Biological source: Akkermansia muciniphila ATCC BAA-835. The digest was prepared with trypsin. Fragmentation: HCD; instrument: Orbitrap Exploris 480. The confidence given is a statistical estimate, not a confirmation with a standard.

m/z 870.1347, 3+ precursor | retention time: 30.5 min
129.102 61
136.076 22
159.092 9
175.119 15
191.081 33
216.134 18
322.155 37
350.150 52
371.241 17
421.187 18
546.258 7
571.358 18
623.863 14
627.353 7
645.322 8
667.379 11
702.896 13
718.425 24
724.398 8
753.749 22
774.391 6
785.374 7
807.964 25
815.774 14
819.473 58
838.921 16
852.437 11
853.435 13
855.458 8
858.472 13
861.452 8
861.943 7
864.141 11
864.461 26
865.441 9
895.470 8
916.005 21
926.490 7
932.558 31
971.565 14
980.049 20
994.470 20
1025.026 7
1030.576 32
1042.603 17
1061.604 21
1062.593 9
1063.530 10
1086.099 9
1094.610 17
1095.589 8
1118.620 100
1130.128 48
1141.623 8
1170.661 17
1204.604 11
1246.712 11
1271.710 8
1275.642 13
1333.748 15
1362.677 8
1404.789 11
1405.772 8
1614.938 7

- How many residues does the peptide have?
  It has 23 residues.

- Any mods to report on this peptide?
  The answer is no.

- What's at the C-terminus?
  R, arginine.

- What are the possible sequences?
  YWAQTKSEPIASKGEITFSLPVR
P(correct): 0.99

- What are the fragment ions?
  Y immonium = 136.076, W immonium = 159.092, y1 = 175.119, int. KS = 216.134, a2 = 322.155, b2 = 350.150, y3 = 371.241, b3 = 421.187, b9^2 = 546.258, y5 = 571.358, y11^2 = 623.863, y12^2 = 667.379, y13^2 = 702.896, y6 = 718.425, y21^3 = 753.749, b14^2 = 774.391, y15^2 = 807.964, y22^3 = 815.774, y7 = 819.473, b15^2 = 838.921, precursor-17^3 = 864.461, b16^2 = 895.470, y17^2 = 916.005, y8 = 932.558, y18^2 = 980.049, b8 = 994.470, y19^2 = 1030.576, y9 = 1061.604, y20-17^2 = 1086.099, y20^2 = 1094.610, y10 = 1118.620, y21^2 = 1130.128, b10 = 1204.604, y11 = 1246.712, b11 = 1275.642, y12 = 1333.748, b12 = 1362.677, y13 = 1404.789, y15 = 1614.938
Looks chimeric with: ILARFQELAQTTGTSC [z=2] - b8 = 971.565, b9 = 1042.603, b10 = 1170.661, b11 = 1271.710